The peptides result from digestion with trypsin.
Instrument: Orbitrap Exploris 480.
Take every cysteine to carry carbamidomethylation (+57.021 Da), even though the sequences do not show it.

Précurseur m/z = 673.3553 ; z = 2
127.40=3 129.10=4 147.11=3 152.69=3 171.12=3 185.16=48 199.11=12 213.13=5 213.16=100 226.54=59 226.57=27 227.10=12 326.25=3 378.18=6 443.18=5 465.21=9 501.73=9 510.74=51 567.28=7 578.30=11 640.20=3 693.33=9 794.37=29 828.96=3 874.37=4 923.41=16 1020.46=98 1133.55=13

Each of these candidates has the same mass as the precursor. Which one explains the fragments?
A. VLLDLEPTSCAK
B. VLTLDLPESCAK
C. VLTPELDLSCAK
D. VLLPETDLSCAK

Answer: D, VLLPETDLSCAK. The number of matched b and y ions is 9 for A, 6 for B, 8 for C and 13 for D.

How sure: 99%
What each peak is: 147.11: y1, 378.18: y3, 465.21: y4, 578.30: y5, 693.33: y6, 794.37: y7, 923.41: y8, 1020.46: y9, 510.74: y9++, 1133.55: y10, 567.28: y10++, 213.16: b2, 326.25: b3, 129.10: y1-H2O, 501.73: y9-H2O++, 185.16: a2, 199.11: int. PE-CO, 227.10: int. PE, 443.18: int. PETD